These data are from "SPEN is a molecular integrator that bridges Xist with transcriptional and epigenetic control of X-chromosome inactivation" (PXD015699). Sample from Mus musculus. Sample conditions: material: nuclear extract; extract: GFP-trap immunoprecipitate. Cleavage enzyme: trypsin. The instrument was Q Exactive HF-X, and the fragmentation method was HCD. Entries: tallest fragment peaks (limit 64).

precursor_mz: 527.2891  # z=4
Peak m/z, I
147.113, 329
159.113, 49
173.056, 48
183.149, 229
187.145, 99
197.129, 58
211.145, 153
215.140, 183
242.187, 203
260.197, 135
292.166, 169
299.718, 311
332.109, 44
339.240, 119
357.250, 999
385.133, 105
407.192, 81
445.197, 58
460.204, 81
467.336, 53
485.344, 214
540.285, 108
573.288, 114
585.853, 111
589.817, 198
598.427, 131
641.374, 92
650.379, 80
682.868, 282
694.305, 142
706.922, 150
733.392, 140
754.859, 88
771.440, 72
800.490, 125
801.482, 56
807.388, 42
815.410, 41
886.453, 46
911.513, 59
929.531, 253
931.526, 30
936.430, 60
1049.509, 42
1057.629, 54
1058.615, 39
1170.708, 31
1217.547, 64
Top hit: YKDGTELELKESDIKPLK, probability 99%
Chemical formula: C94H156N22O32
Calculated monoisotopic mass: 2105.1256 Da
Error: +0.8 ppm
Share of listed intensity explained: 74%
Species: Mus musculus
Residues whose order the peaks leave open: Y1-K2, G4-T5, S12-D13
Fragment ions: 147.11 -> y1 | 173.06 -> int. DG | 183.15 -> int. PL-CO | 211.15 -> int. PL | 242.19 -> y2-H2O | 260.20 -> y2 | 292.17 -> b2 | 299.72 -> y5^2+ | 332.11 -> int. ESD | 339.24 -> y3-H2O | 357.25 -> y3 | 407.19 -> b3 | 460.20 -> b8-NH3^2+ | 467.34 -> y4-H2O | 485.34 -> y4 | 585.85 -> y10^2+ | 598.43 -> y5 | 641.37 -> y11-H2O^2+ | 650.38 -> y11^2+ | 694.31 -> b6 | 706.92 -> y12^2+ | 754.86 -> b13^2+ | 771.44 -> y13^2+ | 800.49 -> y7 | 807.39 -> b7 | 911.51 -> y8-H2O | 929.53 -> y8 | 936.43 -> b8 | 1049.51 -> b9 | 1057.63 -> y9 | 1170.71 -> y10